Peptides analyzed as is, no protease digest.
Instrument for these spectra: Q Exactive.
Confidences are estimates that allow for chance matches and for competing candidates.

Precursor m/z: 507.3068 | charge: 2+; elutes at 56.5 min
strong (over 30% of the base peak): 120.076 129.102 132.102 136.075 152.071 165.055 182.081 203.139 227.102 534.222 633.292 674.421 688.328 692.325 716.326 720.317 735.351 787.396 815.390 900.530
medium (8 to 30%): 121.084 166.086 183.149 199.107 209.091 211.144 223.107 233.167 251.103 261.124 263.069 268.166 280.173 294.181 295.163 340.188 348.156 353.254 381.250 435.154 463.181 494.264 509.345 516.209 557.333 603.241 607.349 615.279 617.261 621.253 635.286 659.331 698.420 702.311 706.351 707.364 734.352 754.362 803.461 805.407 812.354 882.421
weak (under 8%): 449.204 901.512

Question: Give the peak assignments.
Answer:
y1 +F: 166.086
y2 +K: 294.181
y6: 674.421
y7 +E: 803.461
y8 +P: 900.530
b2 +LP: 211.144
b3 +E: 340.188
b6 +PVA: 607.349
a2: 183.149

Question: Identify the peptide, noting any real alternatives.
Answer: LPEPVAIKF
Posterior probability: 99%